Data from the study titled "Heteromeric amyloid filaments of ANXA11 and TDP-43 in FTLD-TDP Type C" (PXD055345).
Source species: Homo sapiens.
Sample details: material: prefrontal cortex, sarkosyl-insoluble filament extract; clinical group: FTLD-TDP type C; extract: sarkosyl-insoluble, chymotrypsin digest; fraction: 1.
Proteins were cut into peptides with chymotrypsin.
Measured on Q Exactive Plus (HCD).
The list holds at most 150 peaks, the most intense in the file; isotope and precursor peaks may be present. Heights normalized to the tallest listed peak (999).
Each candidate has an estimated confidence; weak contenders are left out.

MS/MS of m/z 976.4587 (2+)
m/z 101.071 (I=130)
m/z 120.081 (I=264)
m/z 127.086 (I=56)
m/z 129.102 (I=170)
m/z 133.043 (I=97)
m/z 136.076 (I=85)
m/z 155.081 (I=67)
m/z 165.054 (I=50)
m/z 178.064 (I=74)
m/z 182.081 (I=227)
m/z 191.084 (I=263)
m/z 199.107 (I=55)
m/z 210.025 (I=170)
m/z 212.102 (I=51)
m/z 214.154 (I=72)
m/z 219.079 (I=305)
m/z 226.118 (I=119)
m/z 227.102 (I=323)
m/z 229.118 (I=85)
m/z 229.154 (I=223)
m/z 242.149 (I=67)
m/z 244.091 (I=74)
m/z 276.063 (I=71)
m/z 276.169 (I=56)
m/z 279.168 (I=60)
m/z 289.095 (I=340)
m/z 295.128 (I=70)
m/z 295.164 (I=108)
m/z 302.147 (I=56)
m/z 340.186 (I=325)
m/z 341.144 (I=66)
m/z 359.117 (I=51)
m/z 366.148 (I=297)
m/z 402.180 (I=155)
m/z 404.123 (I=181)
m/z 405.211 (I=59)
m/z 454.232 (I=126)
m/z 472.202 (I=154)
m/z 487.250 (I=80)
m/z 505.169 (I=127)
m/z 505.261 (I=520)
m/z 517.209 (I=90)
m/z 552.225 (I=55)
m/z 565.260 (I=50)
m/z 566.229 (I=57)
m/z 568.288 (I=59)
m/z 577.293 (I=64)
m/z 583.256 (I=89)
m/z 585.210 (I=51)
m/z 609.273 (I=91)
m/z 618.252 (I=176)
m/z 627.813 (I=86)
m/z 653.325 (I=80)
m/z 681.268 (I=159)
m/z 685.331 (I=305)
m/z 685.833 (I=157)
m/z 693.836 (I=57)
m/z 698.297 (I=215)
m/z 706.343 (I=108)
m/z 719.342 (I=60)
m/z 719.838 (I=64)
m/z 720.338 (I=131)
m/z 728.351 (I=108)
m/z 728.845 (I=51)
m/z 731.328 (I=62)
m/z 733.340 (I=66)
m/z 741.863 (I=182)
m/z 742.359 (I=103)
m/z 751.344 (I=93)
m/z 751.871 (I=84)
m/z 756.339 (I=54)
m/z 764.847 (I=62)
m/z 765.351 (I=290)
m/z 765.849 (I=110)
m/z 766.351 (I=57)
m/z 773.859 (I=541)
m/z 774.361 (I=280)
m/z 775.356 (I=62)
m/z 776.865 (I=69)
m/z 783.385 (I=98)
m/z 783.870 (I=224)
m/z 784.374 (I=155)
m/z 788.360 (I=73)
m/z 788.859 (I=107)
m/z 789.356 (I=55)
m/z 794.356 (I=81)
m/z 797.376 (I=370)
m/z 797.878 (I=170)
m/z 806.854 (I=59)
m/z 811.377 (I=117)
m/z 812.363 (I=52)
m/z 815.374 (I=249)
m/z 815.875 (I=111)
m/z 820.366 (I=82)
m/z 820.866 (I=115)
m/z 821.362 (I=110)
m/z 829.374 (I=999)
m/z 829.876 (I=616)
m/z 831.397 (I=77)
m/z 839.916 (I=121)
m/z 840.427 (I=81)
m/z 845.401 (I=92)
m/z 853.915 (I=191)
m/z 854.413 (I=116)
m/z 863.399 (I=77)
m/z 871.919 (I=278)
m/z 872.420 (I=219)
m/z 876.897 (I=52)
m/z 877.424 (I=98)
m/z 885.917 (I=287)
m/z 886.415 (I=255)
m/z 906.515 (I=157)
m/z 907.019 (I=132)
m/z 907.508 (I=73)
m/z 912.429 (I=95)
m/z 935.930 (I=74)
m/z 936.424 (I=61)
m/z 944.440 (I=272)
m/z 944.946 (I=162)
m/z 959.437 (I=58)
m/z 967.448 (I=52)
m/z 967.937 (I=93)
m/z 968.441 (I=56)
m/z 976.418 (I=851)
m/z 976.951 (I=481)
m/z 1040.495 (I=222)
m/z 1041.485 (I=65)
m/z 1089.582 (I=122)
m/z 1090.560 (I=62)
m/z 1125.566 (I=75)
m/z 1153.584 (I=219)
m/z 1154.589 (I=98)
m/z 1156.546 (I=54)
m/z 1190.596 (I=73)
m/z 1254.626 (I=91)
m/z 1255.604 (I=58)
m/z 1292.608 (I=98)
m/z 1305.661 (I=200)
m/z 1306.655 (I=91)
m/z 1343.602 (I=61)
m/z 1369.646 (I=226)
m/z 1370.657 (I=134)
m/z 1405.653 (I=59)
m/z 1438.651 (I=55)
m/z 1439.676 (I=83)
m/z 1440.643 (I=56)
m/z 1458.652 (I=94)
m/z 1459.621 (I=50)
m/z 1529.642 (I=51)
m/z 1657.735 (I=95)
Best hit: M(+15.99)AFKDRFQLTDC(+57.02)QIY [almost certain]
Mods: oxidation on M1 and carbamidomethylation on C12
Calculated monoisotopic mass: 1950.8968 Da
Precursor error: +3.1 ppm
Share of listed intensity explained: 39%
Bond coverage: 12 of 14
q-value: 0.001
Organism: Homo sapiens
Measured neutral mass: 1950.903 Da
Residues whose order the peaks leave open: M1-A2, R6-F7
Explained peaks: 829.37 is b13(2+) | 829.88 is b13(2+) 13C | 219.08 is b2 | 685.33 is b11(2+) | 366.15 is b3 | 765.35 is b12(2+) | 885.92 is b14(2+) | 120.08 is Imm-F | 191.08 is a2 | 886.42 is b14(2+) 13C | 182.08 is y1 | 1369.65 is b11 | 1040.50 is b8 | 1153.58 is b9 | 1305.66 is b11-64 | 404.12 is int(DC(+57.02)Q) | 685.83 is b11(2+) 13C | 402.18 is int(C(+57.02)QI) | 1370.66 is b11 13C | 101.07 is Imm-Q | 505.17 is int(TDC(+57.02)Q) | 1089.58 is b9-64 | 820.87 is b13-17(2+) | 821.36 is b13-17(2+) 13C | 765.85 is b12(2+) 13C | 295.16 is y2 | 1154.59 is b9 13C | 133.04 is Imm-C(cam) | 1657.74 is b13 | 912.43 is b7 | 1458.65 is y11 | 967.94 is p-17(2+) | 609.27 is b5 | 1254.63 is b10 | 1306.66 is b11-64 13C | 517.21 is int(DC(+57.02)QI) | 583.26 is y4 | 627.81 is b10(2+) | 136.08 is Imm-Y | 820.37 is b13-18(2+) | 155.08 is b2-64 | 577.29 is b9(2+) | 568.29 is b9-18(2+) | 405.21 is y3-18 | 566.23 is y4-17 | 766.35 is b12(2+) 13C2 | 1440.64 is y11-18 | 968.44 is p-17(2+) 13C | 302.15 is b3-64 | 756.34 is b12-18(2+) | 876.90 is b14-18(2+) | 967.45 is p-18(2+)